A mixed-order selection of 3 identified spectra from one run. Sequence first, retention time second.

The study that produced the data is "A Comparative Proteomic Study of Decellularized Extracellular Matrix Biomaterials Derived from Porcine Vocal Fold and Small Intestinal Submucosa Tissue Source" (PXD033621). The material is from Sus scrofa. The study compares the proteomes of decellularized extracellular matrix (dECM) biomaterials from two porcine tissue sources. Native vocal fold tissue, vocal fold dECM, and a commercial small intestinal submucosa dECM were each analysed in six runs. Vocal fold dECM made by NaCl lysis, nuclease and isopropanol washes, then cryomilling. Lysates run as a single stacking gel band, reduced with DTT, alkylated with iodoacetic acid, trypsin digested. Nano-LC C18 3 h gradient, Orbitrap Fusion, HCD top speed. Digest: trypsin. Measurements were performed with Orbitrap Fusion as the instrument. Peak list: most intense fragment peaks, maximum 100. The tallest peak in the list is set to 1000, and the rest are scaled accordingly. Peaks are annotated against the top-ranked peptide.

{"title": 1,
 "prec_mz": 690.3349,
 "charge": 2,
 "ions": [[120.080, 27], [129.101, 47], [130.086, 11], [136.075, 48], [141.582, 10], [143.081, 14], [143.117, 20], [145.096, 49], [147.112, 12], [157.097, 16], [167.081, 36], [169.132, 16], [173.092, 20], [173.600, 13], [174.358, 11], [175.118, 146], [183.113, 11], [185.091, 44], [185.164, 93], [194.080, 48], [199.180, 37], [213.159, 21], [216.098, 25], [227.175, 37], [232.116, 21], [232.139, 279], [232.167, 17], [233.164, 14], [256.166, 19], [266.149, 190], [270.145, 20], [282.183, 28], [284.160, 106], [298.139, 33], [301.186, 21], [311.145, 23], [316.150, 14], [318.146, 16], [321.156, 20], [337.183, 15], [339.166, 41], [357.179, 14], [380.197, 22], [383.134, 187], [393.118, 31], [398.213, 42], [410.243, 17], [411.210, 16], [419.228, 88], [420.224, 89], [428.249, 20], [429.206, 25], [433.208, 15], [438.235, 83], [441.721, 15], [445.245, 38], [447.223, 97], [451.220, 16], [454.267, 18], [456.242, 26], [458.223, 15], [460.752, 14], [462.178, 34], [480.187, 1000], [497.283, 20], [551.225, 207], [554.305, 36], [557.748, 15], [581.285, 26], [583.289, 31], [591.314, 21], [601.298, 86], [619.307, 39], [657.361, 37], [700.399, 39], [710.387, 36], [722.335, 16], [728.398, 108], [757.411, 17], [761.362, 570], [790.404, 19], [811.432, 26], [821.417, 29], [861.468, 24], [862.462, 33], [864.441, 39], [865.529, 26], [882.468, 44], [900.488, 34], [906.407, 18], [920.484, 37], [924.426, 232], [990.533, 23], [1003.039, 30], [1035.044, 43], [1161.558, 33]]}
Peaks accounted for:
175.118  y1
232.139  y2
383.134  y3
480.187  y4
551.225  y5
761.362  y7
924.426  y8
173.092  b2
270.145  b3
357.179  b4
456.242  b5
619.307  b6
900.488  b9
462.178  y4-H2O
339.166  b4-H2O
438.235  b5-H2O
601.298  b6-H2O
811.432  b8-H2O
882.468  b9-H2O
145.096  a2
428.249  a5
591.314  a6
157.097  internal-PS-CO
167.081  internal-PS-H2O
185.091  internal-PS
266.149  internal-PSV-H2O
282.183  internal-PLA
284.160  internal-PSV
445.245  internal-YPLA
447.223  internal-PSVY
657.361  internal-PSVYPL
136.075  Imm-Y
Leading candidate: TAPSVYPLAPC[Trioxidation]GR (90%)
Elution time: 66.2 minutes

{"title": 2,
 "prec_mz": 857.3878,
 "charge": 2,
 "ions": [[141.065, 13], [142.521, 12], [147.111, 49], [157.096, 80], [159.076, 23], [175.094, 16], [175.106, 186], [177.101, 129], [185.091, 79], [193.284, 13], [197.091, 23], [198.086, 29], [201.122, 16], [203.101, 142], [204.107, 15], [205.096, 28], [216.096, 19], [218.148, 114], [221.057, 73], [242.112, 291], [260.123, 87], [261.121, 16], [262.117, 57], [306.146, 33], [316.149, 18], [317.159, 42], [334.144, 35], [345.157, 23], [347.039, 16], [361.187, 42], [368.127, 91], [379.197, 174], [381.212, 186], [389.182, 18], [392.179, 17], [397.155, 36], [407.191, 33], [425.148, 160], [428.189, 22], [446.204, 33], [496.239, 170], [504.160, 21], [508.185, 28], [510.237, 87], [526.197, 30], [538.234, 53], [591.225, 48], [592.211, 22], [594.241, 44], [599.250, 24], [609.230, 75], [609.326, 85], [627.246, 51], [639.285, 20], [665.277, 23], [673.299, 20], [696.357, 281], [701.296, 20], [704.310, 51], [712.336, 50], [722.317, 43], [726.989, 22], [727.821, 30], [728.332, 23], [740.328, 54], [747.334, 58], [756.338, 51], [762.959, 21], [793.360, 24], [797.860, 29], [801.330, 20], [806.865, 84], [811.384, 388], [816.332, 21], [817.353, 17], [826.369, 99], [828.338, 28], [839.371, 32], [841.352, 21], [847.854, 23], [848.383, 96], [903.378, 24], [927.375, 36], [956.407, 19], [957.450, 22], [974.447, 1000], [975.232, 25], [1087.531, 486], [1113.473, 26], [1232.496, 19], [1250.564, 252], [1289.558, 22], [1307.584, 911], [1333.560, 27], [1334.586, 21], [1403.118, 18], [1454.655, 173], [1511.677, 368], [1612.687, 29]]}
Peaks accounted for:
147.111  y1
218.148  y2
381.212  y3
496.239  y4
609.326  y5
696.357  y6
811.384  y7
974.447  y8
1087.531  y9
1250.564  y10
1307.584  y11
1454.655  y12
727.821  y12²⁺
1511.677  y13
756.338  y13²⁺
806.865  y14²⁺
203.101  b2
260.123  b3
407.191  b4
627.246  b6
740.328  b7
903.378  b8
1333.560  b12
201.122  y2-NH3
793.360  y7-H2O
1289.558  y11-H2O
747.334  y13-H2O²⁺
797.860  y14-H2O²⁺
185.091  b2-H2O
242.112  b3-H2O
389.182  b4-H2O
446.204  b5-H2O
609.230  b6-H2O
722.317  b7-H2O
175.106  a2
379.197  a4
599.250  a6
712.336  a7
848.383  p-H2O²⁺
141.065  internal-TG-H2O
159.076  internal-TG
177.101  internal-GF-CO
205.096  internal-GF
221.057  internal-GM[Dioxidation]
262.117  internal-GFG
306.146  internal-TGF
316.149  internal-DSL
334.144  internal-GM[Dioxidation]I
368.127  internal-FGM[Dioxidation]
392.179  internal-IYD
425.148  internal-GFGM[Dioxidation]
204.107  b2 isotope
Leading candidate: TTGFGM[Dioxidation]IYDSLDYAK (90%)
Elution time: 92.8 minutes

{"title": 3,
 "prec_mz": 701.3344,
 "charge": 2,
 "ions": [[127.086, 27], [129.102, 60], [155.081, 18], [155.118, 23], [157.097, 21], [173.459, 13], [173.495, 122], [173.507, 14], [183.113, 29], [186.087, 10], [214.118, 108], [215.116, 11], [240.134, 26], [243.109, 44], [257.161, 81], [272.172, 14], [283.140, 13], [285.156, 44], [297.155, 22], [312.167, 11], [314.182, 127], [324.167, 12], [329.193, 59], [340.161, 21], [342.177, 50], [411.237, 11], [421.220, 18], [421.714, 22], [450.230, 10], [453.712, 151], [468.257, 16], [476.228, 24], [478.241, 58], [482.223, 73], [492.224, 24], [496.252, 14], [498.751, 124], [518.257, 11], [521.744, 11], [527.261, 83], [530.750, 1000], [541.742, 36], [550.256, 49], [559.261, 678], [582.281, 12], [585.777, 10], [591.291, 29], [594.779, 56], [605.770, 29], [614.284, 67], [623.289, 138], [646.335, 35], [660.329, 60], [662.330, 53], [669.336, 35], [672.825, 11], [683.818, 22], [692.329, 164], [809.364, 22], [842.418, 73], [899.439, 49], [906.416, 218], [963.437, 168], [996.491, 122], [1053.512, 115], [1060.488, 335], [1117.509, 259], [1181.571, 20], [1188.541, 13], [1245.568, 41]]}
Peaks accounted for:
272.172  y2
329.193  y3
492.224  y4
662.330  y6
809.364  y7
906.416  y8
453.712  y8²⁺
963.437  y9
482.223  y9²⁺
1060.488  y10
530.750  y10²⁺
1117.509  y11
559.261  y11²⁺
1188.541  y12
594.779  y12²⁺
1245.568  y13
623.289  y13²⁺
672.825  y14²⁺
157.097  b2
214.118  b3
285.156  b4
342.177  b5
496.252  b7
312.167  y3-NH3
842.418  y8-CH4SO
421.714  y8-CH4SO²⁺
899.439  y9-CH4SO
996.491  y10-CH4SO
498.751  y10-CH4SO²⁺
1053.512  y11-CH4SO
527.261  y11-CH4SO²⁺
1181.571  y13-CH4SO
591.291  y13-CH4SO²⁺
324.167  b5-H2O
421.220  b6-H2O
478.241  b7-H2O
129.102  a2
257.161  a4
314.182  a5
468.257  a7
669.336  p-CH4SO²⁺
692.329  p-H2O²⁺
127.086  internal-GP-CO
155.081  internal-GP
186.087  internal-GAG
283.140  internal-GAGP
Leading candidate: GVGAGPGPM[Oxidation]GLM[Dioxidation]GPR (85%) or other (15%)
Elution time: 34.6 minutes